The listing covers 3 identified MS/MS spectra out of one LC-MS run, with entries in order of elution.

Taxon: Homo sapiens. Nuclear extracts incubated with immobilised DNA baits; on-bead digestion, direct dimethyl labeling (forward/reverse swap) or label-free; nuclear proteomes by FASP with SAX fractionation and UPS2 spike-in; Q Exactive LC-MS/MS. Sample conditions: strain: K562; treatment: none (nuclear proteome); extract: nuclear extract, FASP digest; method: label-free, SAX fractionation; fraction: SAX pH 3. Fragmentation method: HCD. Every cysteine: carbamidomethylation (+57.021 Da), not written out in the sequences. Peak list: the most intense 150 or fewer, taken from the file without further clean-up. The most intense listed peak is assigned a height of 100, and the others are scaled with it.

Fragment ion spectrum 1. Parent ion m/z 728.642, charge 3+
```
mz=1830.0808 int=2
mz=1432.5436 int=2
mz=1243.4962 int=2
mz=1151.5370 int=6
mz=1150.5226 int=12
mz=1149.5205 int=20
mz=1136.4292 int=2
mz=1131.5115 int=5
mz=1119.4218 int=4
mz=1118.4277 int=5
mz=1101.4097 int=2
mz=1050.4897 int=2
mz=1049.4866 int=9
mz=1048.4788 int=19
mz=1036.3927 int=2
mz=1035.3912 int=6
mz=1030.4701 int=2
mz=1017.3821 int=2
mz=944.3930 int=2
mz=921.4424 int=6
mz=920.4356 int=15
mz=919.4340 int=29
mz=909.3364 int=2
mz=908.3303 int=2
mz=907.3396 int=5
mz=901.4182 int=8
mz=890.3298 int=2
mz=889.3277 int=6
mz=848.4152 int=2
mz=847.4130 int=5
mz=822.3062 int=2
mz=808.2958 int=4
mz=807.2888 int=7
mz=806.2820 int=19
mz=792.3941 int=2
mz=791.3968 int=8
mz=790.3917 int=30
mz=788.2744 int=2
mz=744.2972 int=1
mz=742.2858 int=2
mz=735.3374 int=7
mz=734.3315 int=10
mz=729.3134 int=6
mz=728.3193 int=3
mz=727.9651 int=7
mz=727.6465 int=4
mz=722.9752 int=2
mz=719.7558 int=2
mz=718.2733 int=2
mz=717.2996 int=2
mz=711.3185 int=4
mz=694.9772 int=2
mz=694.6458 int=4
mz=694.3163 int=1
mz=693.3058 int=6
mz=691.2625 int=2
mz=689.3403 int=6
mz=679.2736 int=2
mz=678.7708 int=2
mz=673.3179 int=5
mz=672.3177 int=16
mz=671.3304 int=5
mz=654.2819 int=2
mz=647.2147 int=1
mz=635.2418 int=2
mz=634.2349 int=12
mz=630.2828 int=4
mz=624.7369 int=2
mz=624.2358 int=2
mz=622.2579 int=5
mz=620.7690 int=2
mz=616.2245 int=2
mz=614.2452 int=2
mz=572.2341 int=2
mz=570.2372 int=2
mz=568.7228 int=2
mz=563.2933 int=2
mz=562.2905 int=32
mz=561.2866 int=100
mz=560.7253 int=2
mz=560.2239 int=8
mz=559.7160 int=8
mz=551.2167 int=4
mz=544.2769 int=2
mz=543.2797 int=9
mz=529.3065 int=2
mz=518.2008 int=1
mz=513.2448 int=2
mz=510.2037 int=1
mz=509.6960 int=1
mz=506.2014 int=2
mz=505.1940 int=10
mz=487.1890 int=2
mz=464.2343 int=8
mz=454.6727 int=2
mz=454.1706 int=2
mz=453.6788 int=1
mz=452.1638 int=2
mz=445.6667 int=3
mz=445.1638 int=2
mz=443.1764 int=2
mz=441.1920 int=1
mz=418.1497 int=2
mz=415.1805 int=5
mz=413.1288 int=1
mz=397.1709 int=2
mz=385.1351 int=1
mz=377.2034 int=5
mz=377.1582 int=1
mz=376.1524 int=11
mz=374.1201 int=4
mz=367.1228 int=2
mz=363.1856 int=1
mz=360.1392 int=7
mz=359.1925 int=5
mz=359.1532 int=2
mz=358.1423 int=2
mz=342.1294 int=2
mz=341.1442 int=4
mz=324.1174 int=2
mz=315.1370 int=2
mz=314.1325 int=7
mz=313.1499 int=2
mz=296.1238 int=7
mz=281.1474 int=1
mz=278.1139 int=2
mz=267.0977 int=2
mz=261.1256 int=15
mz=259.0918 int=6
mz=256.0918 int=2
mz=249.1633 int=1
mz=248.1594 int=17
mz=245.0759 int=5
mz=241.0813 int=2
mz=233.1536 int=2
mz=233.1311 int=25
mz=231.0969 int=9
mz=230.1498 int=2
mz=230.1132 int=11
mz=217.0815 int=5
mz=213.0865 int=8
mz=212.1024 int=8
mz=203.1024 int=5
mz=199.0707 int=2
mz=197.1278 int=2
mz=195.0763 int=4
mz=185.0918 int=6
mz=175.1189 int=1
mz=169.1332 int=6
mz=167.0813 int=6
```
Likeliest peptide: M[Oxidation]LDEEGDTQTEETQPSETK [99%]
Labelled peaks:
561.2866 y5
562.2905 y5 iso1
790.3917 y7
919.4340 y8
233.1311 a2
1149.5205 y10
806.2820 b7
1048.4788 y9
248.1594 y2
672.3177 y6-NH3
920.4356 y8 iso1
261.1256 b2
1150.5226 y10 iso1
634.2349 b5
376.1524 b3
230.1132 int. TQ
505.1940 b4
231.0969 int. TE
1049.4866 y9 iso1
543.2797 y5-H2O
791.3968 y7 iso1
213.0865 int. TE-H2O
464.2343 y4
901.4182 y8-H2O
212.1024 int. TQ-H2O
807.2888 b7 iso1
296.1238 int. PSE-H2O
314.1325 int. PSE
360.1392 int. TEE
921.4424 y8 iso2
1035.3912 b9
185.0918 int. PS
259.0918 int. EE
167.0813 int. PS-H2O
889.3277 b8-H2O
689.3403 y6
415.1805 int. PSET
1118.4277 b10-H2O
673.3179 y6-NH3 iso1
203.1024 int. TE-CO
245.0759 int. DE
217.0815 int. DT
377.2034 y3
907.3396 b8
1131.5115 y10-H2O
671.3304 y6-H2O
359.1925 y3-H2O
374.1201 int. DEE
808.2958 b7 iso2
630.2828 y11-H2O++
341.1442 int. QTE-H2O
1119.4218 b10-H2O iso1
563.2933 y5 iso2
1017.3821 b9-H2O
635.2418 b5 iso1
691.2625 b6
1030.4701 y9-H2O
506.2014 b4 iso1
230.1498 y2-H2O
487.1890 b4-H2O
742.2858 b7-CH4SO
788.2744 b7-H2O
616.2245 b5-H2O
313.1499 int. QPS
570.2372 b5-CH4SO
1036.3927 b9 iso1
890.3298 b8-H2O iso1
358.1423 b3-H2O
241.0813 int. EE-H2O
315.1370 int. PSE iso1
359.1532 int. QTE
342.1294 int. TEE-H2O
197.1278 b2-CH4SO
792.3941 y7 iso2
1050.4897 y9 iso2
1136.4292 b10
199.0707 int. DT-H2O
281.1474 y5++
377.1582 b3 iso1
249.1633 y2 iso1

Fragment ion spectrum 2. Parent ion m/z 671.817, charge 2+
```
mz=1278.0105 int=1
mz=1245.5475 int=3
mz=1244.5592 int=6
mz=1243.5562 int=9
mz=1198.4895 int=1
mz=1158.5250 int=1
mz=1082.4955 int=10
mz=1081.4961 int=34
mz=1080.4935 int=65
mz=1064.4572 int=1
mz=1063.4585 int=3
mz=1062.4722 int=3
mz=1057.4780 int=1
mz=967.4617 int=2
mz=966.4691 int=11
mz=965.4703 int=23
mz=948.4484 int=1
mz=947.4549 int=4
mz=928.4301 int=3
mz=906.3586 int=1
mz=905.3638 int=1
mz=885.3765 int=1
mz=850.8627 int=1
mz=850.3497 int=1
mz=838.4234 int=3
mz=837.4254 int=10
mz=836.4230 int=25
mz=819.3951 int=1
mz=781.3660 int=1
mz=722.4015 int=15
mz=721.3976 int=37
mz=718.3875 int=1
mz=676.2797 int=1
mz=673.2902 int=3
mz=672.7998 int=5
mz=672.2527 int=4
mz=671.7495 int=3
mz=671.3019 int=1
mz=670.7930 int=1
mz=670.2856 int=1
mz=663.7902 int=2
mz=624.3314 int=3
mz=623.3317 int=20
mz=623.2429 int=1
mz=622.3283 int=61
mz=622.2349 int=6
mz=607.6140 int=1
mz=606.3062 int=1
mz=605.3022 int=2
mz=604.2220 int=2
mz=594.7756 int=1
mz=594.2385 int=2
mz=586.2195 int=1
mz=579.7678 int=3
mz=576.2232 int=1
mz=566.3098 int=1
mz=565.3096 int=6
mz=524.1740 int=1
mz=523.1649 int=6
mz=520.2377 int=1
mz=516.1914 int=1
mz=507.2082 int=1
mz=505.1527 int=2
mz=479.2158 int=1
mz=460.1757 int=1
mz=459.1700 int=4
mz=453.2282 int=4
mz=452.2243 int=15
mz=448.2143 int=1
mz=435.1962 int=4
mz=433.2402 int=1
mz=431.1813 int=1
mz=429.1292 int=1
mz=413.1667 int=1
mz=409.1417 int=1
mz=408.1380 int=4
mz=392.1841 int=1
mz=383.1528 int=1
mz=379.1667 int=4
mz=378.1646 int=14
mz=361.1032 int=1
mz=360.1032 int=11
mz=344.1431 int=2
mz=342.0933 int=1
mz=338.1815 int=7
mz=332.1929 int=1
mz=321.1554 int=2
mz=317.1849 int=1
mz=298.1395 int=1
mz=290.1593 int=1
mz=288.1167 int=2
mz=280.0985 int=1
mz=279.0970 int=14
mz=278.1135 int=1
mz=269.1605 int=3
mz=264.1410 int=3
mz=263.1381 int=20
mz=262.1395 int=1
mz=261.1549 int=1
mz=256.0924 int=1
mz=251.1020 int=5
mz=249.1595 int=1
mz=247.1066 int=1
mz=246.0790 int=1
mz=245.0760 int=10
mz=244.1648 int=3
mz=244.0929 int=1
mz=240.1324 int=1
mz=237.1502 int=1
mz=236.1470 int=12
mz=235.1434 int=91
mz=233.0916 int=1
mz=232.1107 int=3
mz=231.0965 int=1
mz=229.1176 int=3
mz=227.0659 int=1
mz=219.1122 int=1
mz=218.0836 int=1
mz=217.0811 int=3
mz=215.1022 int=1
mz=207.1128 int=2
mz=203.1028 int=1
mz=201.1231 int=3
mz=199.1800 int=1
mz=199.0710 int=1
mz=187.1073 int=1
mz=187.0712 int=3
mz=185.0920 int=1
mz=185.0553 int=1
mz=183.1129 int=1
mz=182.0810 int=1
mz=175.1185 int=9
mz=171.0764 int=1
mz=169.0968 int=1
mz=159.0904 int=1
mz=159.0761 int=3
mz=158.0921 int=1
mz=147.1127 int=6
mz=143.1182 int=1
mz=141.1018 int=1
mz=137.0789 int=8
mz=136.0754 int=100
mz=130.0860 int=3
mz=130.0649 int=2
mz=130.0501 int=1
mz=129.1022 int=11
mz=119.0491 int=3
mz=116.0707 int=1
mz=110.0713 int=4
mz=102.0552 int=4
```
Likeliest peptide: VYDEDVGINYR [99%]
Labelled peaks:
136.0754 Imm-Y
235.1434 a2
1080.4935 y9
622.3283 y5
721.3976 y6
1081.4961 y9 iso1
836.4230 y7
965.4703 y8
263.1381 b2
623.3317 y5 iso1
722.4015 y6 iso1
452.2243 y3
279.0970 int. YD
378.1646 b3
236.1470 a2 iso1
360.1032 int. DED
966.4691 y8 iso1
1082.4955 y9 iso2
245.0760 int. DE
837.4254 y7 iso1
1243.5562 y10
175.1185 y1
137.0789 Imm-Y iso1
338.1815 y2
523.1649 int. YDED
622.2349 b5
1244.5592 y10 iso1
565.3096 y4
251.1020 int. YD-CO
408.1380 int. YDE
102.0552 Imm-E
379.1667 b3 iso1
435.1962 y3-NH3
459.1700 int. DEDV
947.4549 y8-H2O
453.2282 y3 iso1
1063.4585 y9-NH3
217.0811 int. DE-CO
838.4234 y7 iso2
264.1410 b2 iso1
624.3314 y5 iso2
594.2385 a5
605.3022 y5-NH3
344.1431 int. EDV
321.1554 y2-NH3
604.2220 b5-H2O
158.0921 y1-NH3
507.2082 b4
342.0933 int. DED-H2O
227.0659 int. DE-H2O
460.1757 int. DEDV iso1
623.2429 b5 iso1
606.3062 y5-NH3 iso1
409.1417 int. YDE iso1
566.3098 y4 iso1
1064.4572 y9-NH3 iso1
280.0985 int. YD iso1
361.1032 int. DED iso1
819.3951 y7-NH3
479.2158 a4
187.1073 int. DV-CO
218.0836 int. DE-CO iso1
278.1135 int. NY
237.1502 a2 iso2
246.0790 int. DE iso1
215.1022 int. DV

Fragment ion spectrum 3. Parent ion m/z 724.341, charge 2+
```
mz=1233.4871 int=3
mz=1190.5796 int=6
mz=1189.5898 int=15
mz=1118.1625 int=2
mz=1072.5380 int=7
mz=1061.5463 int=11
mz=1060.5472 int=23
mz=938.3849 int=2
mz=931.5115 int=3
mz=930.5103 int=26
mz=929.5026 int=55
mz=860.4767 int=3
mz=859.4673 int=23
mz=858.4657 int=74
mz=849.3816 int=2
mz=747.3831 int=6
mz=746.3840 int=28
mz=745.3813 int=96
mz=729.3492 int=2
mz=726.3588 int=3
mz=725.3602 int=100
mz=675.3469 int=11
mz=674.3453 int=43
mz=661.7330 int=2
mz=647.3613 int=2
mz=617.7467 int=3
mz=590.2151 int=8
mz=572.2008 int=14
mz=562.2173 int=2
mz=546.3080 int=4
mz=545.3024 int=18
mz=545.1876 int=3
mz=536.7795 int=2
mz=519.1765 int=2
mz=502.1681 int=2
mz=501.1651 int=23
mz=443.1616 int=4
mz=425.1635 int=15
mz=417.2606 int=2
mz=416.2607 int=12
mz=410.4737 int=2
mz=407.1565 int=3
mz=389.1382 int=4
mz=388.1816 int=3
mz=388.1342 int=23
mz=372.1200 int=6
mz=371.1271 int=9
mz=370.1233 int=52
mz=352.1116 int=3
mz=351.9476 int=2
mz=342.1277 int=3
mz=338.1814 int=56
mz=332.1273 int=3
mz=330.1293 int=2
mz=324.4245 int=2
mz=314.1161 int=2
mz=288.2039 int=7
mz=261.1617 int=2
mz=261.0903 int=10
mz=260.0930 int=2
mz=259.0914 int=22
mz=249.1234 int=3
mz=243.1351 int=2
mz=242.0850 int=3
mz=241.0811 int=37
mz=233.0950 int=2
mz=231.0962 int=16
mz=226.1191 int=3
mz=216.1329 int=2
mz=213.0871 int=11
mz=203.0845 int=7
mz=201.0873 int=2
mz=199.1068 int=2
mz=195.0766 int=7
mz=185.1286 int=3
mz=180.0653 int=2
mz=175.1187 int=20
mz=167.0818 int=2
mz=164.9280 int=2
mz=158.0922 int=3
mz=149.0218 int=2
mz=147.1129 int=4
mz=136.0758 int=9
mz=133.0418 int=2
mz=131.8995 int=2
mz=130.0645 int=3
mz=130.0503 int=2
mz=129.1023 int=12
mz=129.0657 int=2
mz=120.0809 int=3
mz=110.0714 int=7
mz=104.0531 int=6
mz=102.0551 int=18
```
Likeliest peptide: EEEMALAEEQLR [99%]
Labelled peaks:
745.3813 y6
858.4657 y7
929.5026 y8
370.1233 b3-H2O
674.3453 y5
241.0811 b2-H2O
746.3840 y6 iso1
930.5103 y8 iso1
388.1342 b3
859.4673 y7 iso1
501.1651 b4-H2O
1060.5472 y9
259.0914 b2
175.1187 y1
545.3024 y4
102.0551 a1
231.0962 a2
1189.5898 y10
572.2008 b5-H2O
416.2607 y3
675.3469 y5 iso1
1061.5463 y9 iso1
261.0903 int. EM
371.1271 b3-H2O iso1
590.2151 b5
288.2039 y2
203.0845 int. MA
747.3831 y6 iso2
104.0531 Imm-M
389.1382 b3 iso1
546.3080 y4 iso1
931.5115 y8 iso2
242.0850 b2-H2O iso1
332.1273 int. EMA
158.0922 y1-NH3
860.4767 y7 iso2
185.1286 int. AL
562.2173 a5
201.0873 int. AE
417.2606 y3 iso1
260.0930 b2 iso1
502.1681 b4-H2O iso1
314.1161 int. EMA-H2O
233.0950 int. EM-CO
519.1765 b4
330.1293 int. AEE